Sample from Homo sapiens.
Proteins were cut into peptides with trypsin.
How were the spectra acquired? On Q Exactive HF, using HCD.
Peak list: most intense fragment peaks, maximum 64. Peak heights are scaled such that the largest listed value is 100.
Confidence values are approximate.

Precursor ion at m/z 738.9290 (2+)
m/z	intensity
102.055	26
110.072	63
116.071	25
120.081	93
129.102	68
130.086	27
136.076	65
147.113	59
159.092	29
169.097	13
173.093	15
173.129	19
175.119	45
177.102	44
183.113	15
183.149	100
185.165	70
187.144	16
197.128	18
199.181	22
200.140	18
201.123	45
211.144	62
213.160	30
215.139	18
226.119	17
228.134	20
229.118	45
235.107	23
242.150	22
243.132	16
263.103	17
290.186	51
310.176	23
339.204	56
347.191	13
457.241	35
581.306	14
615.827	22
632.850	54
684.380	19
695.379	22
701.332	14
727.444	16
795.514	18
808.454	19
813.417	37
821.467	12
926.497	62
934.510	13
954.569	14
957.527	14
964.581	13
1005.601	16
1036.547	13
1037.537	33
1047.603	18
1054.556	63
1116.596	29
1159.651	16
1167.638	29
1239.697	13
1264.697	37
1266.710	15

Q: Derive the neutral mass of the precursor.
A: Take the m/z, subtract 1.00728, multiply what remains by 2, and you get 1475.843 Da.

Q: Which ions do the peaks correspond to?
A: y(1) = 147.113, y(2) = 310.176, y(3) = 457.241, y(6) = 813.417, y(7) = 926.497, y(8) = 1054.556, y(9) = 1167.638, y(10) = 1264.697, y(10)(2+) = 632.850, b(2) = 213.160, y(1)-H2O = 129.102, y(1)-NH3 = 130.086, y(8)-H2O = 1036.547, y(8)-NH3 = 1037.537, a(2) = 185.165, PLQ internal = 339.204, imm(E) = 102.055, imm(F) = 120.081, imm(Y) = 136.076

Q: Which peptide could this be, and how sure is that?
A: VLPLQLENIFYK
P(correct): 0.99

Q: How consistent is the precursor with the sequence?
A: Calculation gives m/z 738.9267, hence an error of +3.1 ppm.